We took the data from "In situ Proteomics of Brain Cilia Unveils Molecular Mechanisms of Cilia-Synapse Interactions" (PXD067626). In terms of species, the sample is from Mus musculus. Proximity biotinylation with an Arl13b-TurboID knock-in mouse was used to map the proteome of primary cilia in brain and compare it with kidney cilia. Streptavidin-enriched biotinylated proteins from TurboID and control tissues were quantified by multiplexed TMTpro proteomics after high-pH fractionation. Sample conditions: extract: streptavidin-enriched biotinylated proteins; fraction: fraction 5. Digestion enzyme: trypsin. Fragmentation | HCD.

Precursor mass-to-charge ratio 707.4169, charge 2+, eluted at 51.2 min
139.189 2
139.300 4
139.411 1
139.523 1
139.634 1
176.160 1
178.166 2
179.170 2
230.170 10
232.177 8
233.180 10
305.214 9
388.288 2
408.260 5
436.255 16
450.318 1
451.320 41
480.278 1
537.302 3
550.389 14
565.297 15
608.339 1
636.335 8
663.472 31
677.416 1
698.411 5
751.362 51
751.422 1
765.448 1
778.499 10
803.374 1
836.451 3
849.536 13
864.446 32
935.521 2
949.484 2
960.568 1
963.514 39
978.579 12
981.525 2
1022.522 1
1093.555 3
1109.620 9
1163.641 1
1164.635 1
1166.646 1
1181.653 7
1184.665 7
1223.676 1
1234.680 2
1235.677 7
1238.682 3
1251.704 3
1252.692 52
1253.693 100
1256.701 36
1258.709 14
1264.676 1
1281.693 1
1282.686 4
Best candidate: [TMTpro]-MEADLVK[TMTpro], confident, 99%
Chemical formula: C50[13C]14H110N10[15N]4O18S
Calculated monoisotopic mass: 1412.8194 Da
Precursor error: -0.1 ppm
Share of listed intensity explained: 50%
From protein: Glutamine--tRNA ligase (Qars1, Q8BML9)
Measured neutral mass: 1412.819 Da
Annotated peaks: 305.214 intact tag | 408.260 a1 | 436.255 b1 | 451.320 y1 | 537.302 a2 | 550.389 y2 | 565.297 b2 | 608.339 a3 | 636.335 b3 | 663.472 y3 | 698.411 parent-H2O++ | 751.362 b4 | 778.499 y4 | 836.451 a5 | 849.536 y5 | 864.446 b5 | 935.521 a6 | 960.568 y6-H2O | 963.514 b6 | 978.579 y6